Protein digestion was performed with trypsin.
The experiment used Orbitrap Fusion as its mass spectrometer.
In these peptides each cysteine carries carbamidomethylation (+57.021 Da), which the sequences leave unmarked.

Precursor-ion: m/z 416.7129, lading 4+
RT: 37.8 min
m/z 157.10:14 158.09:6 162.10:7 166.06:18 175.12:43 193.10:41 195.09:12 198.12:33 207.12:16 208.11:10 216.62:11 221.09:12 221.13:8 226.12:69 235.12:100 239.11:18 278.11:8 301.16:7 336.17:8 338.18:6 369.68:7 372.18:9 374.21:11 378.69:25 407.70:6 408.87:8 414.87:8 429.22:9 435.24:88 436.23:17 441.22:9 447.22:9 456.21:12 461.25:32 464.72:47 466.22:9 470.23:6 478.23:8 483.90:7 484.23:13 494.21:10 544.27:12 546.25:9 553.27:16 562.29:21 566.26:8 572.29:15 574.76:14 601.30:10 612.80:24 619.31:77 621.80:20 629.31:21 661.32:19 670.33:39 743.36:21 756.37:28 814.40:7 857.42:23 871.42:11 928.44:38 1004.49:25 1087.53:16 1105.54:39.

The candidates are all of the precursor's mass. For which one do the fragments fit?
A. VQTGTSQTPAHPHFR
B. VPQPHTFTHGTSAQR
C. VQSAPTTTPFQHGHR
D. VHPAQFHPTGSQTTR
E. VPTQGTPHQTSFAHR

Result: B, VPQPHTFTHGTSAQR.

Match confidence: 0.99
What each peak is: 235.12 -> int. PH | 619.31 -> y6 | 226.12 -> int. PQ | 175.12 -> y1 | 670.33 -> y12++ | 1105.54 -> y10 | 198.12 -> int. PQ-CO | 461.25 -> y4 | 756.37 -> y7 | 1004.49 -> y9 | 378.69 -> y7++ | 612.80 -> y11-H2O++ | 857.42 -> y8 | 562.29 -> y5 | 621.80 -> y11++ | 661.32 -> y12-H2O++ | 239.11 -> int. HT | 553.27 -> y10++ | 207.12 -> int. PH-CO | 1087.53 -> y10-H2O | 195.09 -> int. HG | 544.27 -> y10-H2O++ | 374.21 -> y3 | 601.30 -> y6-H2O | 429.22 -> y8++ | 447.22 -> y12+++ | 414.87 -> y11+++ | 336.17 -> int. PHT | 369.68 -> y7-H2O++ | 301.16 -> y6-H2O++ | 158.09 -> y1-NH3